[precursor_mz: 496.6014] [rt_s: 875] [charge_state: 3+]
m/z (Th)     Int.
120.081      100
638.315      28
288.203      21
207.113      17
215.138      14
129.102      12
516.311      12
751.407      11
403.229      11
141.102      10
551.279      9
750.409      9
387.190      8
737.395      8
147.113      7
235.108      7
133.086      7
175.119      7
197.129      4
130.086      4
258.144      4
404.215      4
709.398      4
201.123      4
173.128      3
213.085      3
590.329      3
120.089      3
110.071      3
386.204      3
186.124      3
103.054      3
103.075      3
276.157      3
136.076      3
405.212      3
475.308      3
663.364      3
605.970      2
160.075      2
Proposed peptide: (cam)-KFGISFLSFQEK
Estimated probability: 0.70
Other contenders: K(cam)FGISFLSFQEK 0.15; something else 0.15
Fragment assignments for the first candidate: {"y(1)": 147.113, "y(2)": 276.157, "y(3)": 404.215, "y(4)": 551.279, "y(5)": 638.315, "y(6)": 751.407, "b(1)": 186.124, "b(5)": 590.329, "b(6)": 737.395, "y(1)-H2O": 129.102, "y(1)-NH3": 130.086, "y(2)-H2O": 258.144, "y(3)-H2O": 386.204, "y(3)-NH3": 387.190, "int. IS-CO": 173.128, "int. IS": 201.123, "int. SF-CO": 207.113, "int. SF": 235.108, "int. FGIS": 405.212, "imm(F)": 120.081}

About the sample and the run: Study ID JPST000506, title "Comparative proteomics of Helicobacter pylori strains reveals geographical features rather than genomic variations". Experimental condition: organism: Helicobacter pylori. The peptides come from proteins digested with trypsin.